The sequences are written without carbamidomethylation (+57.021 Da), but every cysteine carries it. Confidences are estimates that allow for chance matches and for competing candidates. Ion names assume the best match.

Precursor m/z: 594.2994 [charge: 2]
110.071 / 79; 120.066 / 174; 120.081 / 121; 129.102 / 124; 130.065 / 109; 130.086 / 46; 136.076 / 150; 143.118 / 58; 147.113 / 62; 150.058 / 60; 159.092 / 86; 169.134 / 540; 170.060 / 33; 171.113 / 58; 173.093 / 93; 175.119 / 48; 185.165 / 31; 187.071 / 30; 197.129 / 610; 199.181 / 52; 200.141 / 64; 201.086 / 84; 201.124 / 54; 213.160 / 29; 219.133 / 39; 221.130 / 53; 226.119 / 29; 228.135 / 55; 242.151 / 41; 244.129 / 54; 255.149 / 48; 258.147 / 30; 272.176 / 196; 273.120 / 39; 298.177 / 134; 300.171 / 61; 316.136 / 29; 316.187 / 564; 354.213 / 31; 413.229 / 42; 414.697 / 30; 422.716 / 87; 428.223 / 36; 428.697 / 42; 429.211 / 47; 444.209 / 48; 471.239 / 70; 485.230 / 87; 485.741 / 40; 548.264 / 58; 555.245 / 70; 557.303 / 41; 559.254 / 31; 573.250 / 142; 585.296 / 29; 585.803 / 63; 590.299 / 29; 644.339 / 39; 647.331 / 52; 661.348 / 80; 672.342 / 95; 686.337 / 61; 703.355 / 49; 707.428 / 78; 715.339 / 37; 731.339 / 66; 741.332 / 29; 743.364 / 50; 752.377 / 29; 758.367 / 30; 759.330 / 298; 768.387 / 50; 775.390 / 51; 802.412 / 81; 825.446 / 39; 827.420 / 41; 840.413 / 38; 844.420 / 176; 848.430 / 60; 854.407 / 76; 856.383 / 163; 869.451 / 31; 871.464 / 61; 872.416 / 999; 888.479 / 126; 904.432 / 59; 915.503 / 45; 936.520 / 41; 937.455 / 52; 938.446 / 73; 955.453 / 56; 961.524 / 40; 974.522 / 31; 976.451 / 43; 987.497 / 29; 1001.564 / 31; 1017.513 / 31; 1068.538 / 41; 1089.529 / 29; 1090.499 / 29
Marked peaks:
120.066,y1
159.092,immonium W
173.093,a2
201.086,b2
201.124,y2-H2O
219.133,y2
298.177,y3-H2O
316.187,y3
429.211,int(EWI)
444.209,b4
485.230,b8^2
485.741,y8-NH3^2
555.245,b5-H2O
557.303,int(KEWI)
559.254,int(DKEW)
573.250,b5
585.296,prec-H2O^2
731.339,a6
759.330,b6
844.420,a7
854.407,b7-H2O
872.416,b7
987.497,y8
1068.538,b9
Candidates, best first: {"AEDKEWIPVT": 0.99}
Mods: none
Chemical formula: C54H82N12O18
Monoisotopic mass: 1186.5870 Da
Explained intensity: 39%
Bond coverage: 7 of 9
Protein match: Small ribosomal subunit protein uS5 (Rps2, P25444)
Protein positions: 55-64
Taxon: Mus musculus
Measured neutral mass: 1186.584 Da
Order not fixed by the main ion series: A1-E2, D3-K4

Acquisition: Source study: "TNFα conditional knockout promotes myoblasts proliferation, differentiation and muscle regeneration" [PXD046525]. This one is from Mus musculus. Cleavage enzyme: trypsin. Spectra were recorded on Orbitrap Exploris 480 using HCD fragmentation.